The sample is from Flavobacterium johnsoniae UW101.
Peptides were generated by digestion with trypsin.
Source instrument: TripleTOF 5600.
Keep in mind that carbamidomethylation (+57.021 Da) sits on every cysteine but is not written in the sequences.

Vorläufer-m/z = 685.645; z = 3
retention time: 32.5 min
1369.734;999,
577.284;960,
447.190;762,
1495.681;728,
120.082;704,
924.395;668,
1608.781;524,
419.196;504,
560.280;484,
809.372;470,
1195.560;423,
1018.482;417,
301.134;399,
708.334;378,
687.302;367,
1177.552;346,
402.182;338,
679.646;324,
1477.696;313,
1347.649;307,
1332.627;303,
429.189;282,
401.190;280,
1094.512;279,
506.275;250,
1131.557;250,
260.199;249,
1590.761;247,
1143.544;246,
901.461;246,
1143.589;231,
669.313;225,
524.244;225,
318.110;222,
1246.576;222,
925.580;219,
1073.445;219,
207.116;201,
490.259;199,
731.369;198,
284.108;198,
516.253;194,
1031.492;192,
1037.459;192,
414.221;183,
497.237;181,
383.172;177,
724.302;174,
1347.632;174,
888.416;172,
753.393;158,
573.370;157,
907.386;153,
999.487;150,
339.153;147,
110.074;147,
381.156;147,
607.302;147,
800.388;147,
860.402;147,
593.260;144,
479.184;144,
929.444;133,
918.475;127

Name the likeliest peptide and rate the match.
(-17.03)-QTSFLYHTGLDTMSDDLK
Reliability: 99%

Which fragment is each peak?
577.284  y(5)
447.190  b(4)
1495.681  y(13)
120.082  immonium F
924.395  y(8)
1608.781  y(14)
419.196  a(4)
560.280  b(5)
809.372  y(7)
1195.560  y(11)
1018.482  b(9)
301.134  YH internal
708.334  y(6)
1177.552  y(11)-H2O
402.182  YHT internal
679.646  precursor-H2O 3+
1477.696  y(13)-H2O
1332.627  y(12)
429.189  b(4)-H2O
1094.512  y(10)
1131.557  b(10)
260.199  y(2)
1590.761  y(14)-H2O
1246.576  b(11)
490.259  y(4)
1037.459  y(9)
414.221  LYH internal
1347.632  b(12)
907.386  y(8)-NH3
110.074  immonium H
860.402  b(7)

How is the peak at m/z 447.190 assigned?
The ion at m/z 447.190 is b(4), corresponding to the first 4 residues (QTSF), charge 1+.